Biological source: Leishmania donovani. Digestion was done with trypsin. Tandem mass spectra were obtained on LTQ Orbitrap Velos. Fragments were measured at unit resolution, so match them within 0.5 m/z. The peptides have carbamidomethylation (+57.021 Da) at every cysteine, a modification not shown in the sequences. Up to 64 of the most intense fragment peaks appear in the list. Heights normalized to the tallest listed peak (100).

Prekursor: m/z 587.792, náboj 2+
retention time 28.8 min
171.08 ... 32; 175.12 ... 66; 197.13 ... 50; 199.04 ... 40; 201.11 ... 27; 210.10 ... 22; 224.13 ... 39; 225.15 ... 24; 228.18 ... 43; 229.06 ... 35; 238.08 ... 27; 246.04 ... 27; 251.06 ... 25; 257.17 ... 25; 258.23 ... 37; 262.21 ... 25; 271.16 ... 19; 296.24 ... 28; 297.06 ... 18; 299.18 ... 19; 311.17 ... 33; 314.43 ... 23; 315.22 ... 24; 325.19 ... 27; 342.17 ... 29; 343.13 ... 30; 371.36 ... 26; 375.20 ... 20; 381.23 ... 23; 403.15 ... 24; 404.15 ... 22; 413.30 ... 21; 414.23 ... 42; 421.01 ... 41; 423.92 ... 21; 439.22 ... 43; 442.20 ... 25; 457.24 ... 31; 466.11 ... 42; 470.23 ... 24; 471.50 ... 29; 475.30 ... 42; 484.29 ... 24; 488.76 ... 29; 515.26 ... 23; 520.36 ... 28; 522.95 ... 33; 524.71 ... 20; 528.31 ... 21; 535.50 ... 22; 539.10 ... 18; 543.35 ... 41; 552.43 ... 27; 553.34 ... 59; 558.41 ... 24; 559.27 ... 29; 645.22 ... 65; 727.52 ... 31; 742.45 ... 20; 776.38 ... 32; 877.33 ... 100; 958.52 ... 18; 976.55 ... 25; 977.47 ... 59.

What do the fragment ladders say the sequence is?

Precursor: m/z 587.792; charge: 2+; neutral mass: 1173.569 Da.

The y series is read from the C-terminus and starts from water plus a proton (19.018):
y? 421.01: +401.99 = residues not identified by this step
y? 558.41: +137.40 = H
y? 645.22: +86.81 = S
y? 776.38: +131.16 = M
y? 877.33: +100.95 = T
y? 976.55: +99.22 = V
Difference between MH+ and the last y ion: 198.03 = a mass that would fit P + T, or V + V

These steps get as far as {198.03}VTMSH{401.99}, leaving the gaps open.

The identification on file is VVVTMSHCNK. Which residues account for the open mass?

VV weighs 198.137, for the gap of 198.03.
C[Carbamidomethyl]NK weighs 402.169, for the gap of 401.99.
Whole peptide: calculated 1173.563 Da, measured 1173.569.

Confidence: almost certain
Fragment ions:
a2: 171.08
b2: 199.04
a4: 371.36
b4-18: 381.23
y3-18: 403.15
y3: 421.01
y7^2: 439.22
y8^2: 488.76
y4: 558.41
y5: 645.22
y6: 776.38
y7: 877.33
y8: 976.55